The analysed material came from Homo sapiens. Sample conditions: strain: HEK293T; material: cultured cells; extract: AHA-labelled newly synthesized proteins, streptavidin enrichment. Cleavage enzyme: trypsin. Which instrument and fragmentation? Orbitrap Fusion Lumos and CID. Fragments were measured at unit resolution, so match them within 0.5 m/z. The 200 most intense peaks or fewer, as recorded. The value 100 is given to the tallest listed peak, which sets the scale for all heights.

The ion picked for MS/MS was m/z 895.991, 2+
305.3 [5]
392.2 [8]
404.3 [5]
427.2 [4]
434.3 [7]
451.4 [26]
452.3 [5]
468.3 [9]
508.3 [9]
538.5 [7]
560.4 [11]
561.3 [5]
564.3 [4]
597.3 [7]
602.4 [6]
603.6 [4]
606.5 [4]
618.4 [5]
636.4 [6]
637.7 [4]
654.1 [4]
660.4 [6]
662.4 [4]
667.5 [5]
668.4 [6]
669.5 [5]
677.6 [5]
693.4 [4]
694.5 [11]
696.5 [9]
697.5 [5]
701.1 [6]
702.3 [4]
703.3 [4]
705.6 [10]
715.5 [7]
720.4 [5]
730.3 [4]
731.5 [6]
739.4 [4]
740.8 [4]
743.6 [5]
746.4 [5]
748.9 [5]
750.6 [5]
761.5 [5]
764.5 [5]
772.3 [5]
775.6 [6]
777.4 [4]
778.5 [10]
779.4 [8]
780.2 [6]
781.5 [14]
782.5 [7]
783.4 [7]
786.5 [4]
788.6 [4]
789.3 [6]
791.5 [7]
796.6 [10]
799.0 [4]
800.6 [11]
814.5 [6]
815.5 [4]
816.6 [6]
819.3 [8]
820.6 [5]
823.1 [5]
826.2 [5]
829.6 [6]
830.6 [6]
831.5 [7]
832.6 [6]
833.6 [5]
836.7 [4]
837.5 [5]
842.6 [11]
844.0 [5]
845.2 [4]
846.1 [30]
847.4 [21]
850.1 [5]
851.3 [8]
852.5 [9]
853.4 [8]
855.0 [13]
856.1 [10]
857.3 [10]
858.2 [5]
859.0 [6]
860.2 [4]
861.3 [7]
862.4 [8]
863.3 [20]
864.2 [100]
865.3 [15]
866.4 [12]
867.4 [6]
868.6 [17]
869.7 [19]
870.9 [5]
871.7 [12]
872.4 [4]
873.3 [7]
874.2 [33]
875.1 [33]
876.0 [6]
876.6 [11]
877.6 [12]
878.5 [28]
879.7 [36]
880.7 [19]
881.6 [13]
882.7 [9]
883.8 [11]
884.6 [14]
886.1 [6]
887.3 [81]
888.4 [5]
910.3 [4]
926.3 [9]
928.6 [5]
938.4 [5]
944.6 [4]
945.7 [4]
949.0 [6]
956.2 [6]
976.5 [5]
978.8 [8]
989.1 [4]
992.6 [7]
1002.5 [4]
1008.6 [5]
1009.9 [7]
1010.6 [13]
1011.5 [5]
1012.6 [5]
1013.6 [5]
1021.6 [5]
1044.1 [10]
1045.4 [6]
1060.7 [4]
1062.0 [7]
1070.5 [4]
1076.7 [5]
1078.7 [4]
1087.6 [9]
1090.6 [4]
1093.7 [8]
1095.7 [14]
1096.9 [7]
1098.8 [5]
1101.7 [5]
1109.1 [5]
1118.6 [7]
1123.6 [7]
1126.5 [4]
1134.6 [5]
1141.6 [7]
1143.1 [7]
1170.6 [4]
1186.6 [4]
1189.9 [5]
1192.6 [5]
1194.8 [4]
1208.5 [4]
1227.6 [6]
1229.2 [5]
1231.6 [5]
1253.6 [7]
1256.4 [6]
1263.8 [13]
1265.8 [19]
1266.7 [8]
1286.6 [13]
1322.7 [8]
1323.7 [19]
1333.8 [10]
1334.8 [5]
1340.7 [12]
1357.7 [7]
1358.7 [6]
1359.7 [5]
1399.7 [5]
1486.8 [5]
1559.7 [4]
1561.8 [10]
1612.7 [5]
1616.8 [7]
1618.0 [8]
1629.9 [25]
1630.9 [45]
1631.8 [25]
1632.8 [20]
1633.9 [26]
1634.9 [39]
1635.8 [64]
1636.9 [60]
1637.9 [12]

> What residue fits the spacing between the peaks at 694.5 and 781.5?
The difference is 87.0, which corresponds to serine (S), residue mass 87.0.

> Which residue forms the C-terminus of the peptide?
Lysine (K)

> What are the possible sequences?
(+304.21)-EYVSQVSWGK(+304.21) - 0.90

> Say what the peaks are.
* 451.4 = y(1)
* 452.3 = y(1) 13C
* 508.3 = y(2)
* 597.3 = b(2)
* 668.4 = a(3)
* 694.5 = y(3)
* 696.5 = b(3)
* 697.5 = b(3) 13C
* 781.5 = y(4)
* 782.5 = y(4) 13C
* 783.4 = b(4)
* 887.3 = precursor-H2O^2+
* 992.6 = b(6)-H2O
* 1008.6 = y(6)
* 1010.6 = b(6)
* 1011.5 = b(6) 13C
* 1095.7 = y(7)
* 1265.8 = b(8)-H2O
* 1322.7 = b(9)-H2O
* 1323.7 = b(9)-NH3
* 1340.7 = b(9)
* 1357.7 = y(9)
* 1358.7 = y(9) 13C